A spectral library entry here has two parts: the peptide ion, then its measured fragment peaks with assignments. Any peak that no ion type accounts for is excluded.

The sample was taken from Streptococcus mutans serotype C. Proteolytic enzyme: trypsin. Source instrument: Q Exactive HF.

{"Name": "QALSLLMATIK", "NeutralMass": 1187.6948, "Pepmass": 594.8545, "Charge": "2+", "productMz": [84.0450,84.0813,86.0969,101.0713,104.0531,129.1022,130.0863,147.1125,172.1077,173.1280,182.0921,183.0763,183.1121,187.1440,200.1027,201.1230,215.1392,260.1968,286.1212,295.1755,296.1611,296.1964,304.1327,313.1863,314.2084,361.2437,382.2078,383.1915,414.2695,432.2808,495.2899,563.3206,585.8477,608.3745,676.4048,739.4163,789.4886,810.4547,876.5213,911.5024,989.6041], "relInt": [10.8,13.0,100.0,9.5,5.6,14.0,10.9,21.7,25.9,14.9,25.3,6.6,8.1,6.4,17.5,12.9,3.2,11.1,5.7,6.4,14.1,3.3,4.2,11.9,7.6,15.9,5.4,12.7,3.9,16.7,6.7,27.4,22.9,12.8,39.7,8.7,18.9,7.7,35.6,4.9,22.8], "ion": ["immonium Q-NH3","immonium K-NH3","immonium L/I","a1","immonium M","y1-H2O","y1-NH3","y1","a2","internal LS-CO","b2-H2O","b2-NH3","internal LS-H2O","internal TI-CO","b2","internal LS","internal TI","y2","internal MAT-H2O","b3-H2O","b3-NH3","internal LSL-H2O","internal MAT","b3","internal LSL","y3","b4-H2O","b4-NH3","y4-H2O","y4","b5-H2O","y5","parent-H2O^2","b6-H2O","y6","b7-H2O","y7","b8-H2O","y8","b9-H2O","y9"]}
Assignment confidence: 99%

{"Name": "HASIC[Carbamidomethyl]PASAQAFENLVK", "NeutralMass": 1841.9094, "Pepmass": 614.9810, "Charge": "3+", "productMz": [129.1020,130.0862,133.0428,141.1014,147.1125,159.0763,169.0969,200.1032,201.1233,209.1027,238.1181,246.1807,256.1281,285.1281,296.1339,333.6538,391.1596,391.2062,403.6837,409.2185,473.3090,541.2536,551.2396,569.2484,602.3481,737.3362,749.4186,774.4059,806.3578,820.4550,824.3740,931.4878,948.5073,1019.5568,1106.5768], "relInt": [17.7,16.9,16.7,8.1,23.7,8.8,8.4,8.8,7.5,23.2,25.1,9.0,10.0,19.8,8.2,12.1,10.6,11.6,10.0,26.6,14.4,8.0,10.4,100.0,12.7,13.5,31.1,7.8,22.6,38.9,9.3,16.7,14.2,12.6,18.5], "ion": ["y1-H2O","y1-NH3","immonium C(cam)","internal PA-CO","y1","internal AS","internal PA","internal AQ","internal SI","b2","internal PAS-H2O","y2","internal PAS","b5^2","b3","b6^2","internal FEN","b4-H2O","b8-H2O^2","b4","y4","a5","b5-H2O","b5","y5","b7","y6","y14^2","b8-H2O","y7","b8","y8-NH3","y8","y9","y10"]}
Assignment confidence: 90%

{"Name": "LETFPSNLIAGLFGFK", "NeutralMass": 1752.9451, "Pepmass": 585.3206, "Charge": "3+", "productMz": [129.1024,147.1126,215.1392,242.1501,243.1334,276.1685,281.1248,294.1812,299.1341,326.1694,351.2031,412.2204,473.2396,491.2496,498.2718,668.3711,739.4103,771.3602,789.3720,852.5029,884.4479,902.4575], "relInt": [14.9,14.3,21.9,6.8,24.2,4.5,5.1,8.7,18.2,6.4,27.8,18.9,6.3,5.6,30.8,42.2,100.0,7.9,6.3,28.1,5.6,5.6], "ion": ["y1-H2O","y1","a2","internal IAG","b2","y2-H2O","internal PSN-H2O","y2","internal PSN","b3-H2O","y3","internal PSNL","b4-H2O","b4","y4","y6","y7","b7-H2O","b7","y8","b8-H2O","b8"]}
Assignment confidence: 99%

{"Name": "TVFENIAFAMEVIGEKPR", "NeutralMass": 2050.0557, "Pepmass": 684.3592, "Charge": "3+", "productMz": [173.1282,175.1181,183.1129,191.1174,200.1391,201.1231,219.1124,226.0823,228.1337,244.0922,249.1229,261.0899,272.1711,277.1177,290.1492,299.1704,332.1271,339.1661,348.1920,350.2097,357.1757,360.1584,391.1601,400.2657,428.2097,459.2228,504.2455,529.3100,529.7833,565.3061,586.3297,638.8361,674.3575,699.4133,730.8973,787.9200,798.4818,852.4399,925.9761,926.4753,927.5244,1058.5637,1129.6016,1276.6698,1347.7057,1574.8358], "relInt": [100.0,2.4,2.2,5.5,12.3,26.4,8.3,3.2,8.5,8.2,13.7,2.7,12.3,21.3,6.0,7.7,2.5,4.1,2.4,2.1,4.6,2.3,26.8,11.7,2.6,2.5,4.9,4.0,2.2,4.2,34.3,5.5,11.5,29.8,2.6,3.8,22.0,2.3,3.6,4.5,24.0,33.0,43.2,39.4,39.0,2.2], "ion": ["a2","y1","b2-H2O","internal AF-CO","internal NI-CO","b2","internal AF","internal EN-H2O","internal NI","internal EN","internal FE-CO","internal ME","y2","internal FE","internal AFA","internal NIA","internal AME","internal ENI-H2O","b3","y6^2","internal ENI","internal MEV","internal FEN","y3","internal ENIA","b4-H2O","internal FENI","y4","y9^2","y10^2","y5","y11^2","y12^2","y6","y13^2","y14^2","y7","y15^2","y16^2","y16^2 iso1","y8","y9","y10","y11","y12","y14"]}
Assignment confidence: 99%

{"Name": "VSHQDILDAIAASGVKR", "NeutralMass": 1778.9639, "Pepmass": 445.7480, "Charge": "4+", "productMz": [175.1189,300.1552,309.1879,344.7084,381.1501,459.3027,468.1817,494.2805,546.3357,567.2493,617.3710,652.3383,663.3124,680.3344,688.4102], "relInt": [26.5,27.9,7.1,24.7,8.5,11.7,7.7,7.2,30.8,50.9,46.1,8.8,7.4,33.3,100.0], "ion": ["y1","internal LDA","y6^2","y7^2","internal HQD","y4","internal SHQD","y10^2","y5","b5","y6","b13-H2O^2","b6-NH3","b6","y7"]}
Assignment confidence: 99%

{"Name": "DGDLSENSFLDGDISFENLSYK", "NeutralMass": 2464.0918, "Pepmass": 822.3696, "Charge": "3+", "productMz": [173.0559,201.1234,228.1338,288.0819,310.1770,373.1710,397.2079,401.1627,624.3366,753.3740,818.3264,900.4370,948.3756,969.4553,987.4766,989.4717,1061.4586,1272.6311], "relInt": [12.8,32.6,7.4,69.7,21.7,9.8,37.9,14.4,31.1,37.5,8.8,35.9,10.1,13.4,100.0,34.2,9.4,9.4], "ion": ["b2","internal LS","internal NL","b3","y2","a4","y3","b4","y5","y6","b8","y7","b9-NH3","y8-H2O","y8","y17^2","b10-NH3","y11"]}
Assignment confidence: 99%